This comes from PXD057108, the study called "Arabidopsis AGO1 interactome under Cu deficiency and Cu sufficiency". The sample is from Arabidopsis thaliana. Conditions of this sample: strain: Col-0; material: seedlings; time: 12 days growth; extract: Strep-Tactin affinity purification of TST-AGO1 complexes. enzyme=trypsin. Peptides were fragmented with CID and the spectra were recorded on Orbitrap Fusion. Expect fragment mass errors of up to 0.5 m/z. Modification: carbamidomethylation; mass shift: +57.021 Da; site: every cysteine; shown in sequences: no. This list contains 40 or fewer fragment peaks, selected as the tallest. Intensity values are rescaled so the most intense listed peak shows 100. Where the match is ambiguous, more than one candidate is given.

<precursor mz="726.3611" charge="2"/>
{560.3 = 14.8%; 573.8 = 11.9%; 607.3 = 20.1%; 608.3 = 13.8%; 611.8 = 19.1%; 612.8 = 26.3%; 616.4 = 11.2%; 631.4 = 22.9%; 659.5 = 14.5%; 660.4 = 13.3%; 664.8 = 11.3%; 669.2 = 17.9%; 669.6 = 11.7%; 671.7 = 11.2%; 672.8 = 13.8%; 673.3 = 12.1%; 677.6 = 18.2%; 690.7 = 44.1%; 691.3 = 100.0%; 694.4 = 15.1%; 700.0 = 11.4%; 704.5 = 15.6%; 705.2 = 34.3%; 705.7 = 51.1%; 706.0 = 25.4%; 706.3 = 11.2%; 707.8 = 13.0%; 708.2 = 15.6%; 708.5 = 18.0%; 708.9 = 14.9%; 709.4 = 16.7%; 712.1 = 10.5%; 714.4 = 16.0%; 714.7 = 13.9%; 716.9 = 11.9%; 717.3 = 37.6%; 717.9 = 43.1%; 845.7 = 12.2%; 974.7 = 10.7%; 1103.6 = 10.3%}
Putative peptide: GYQEEVDNITKR
Chance of being right: 99%
Monoisotopic mass: 1450.7052 Da
Mass error: +1.7 ppm
Bonds covered: 5 of 11
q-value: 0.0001
Residues the ladder does not order: G1-Y2, V6-D7, N8-R12
Annotated peaks: b5 607.3, y10++ 616.4, y5 631.4, parent-H2O++ 717.3, y7 845.7, y8 974.7, y9 1103.6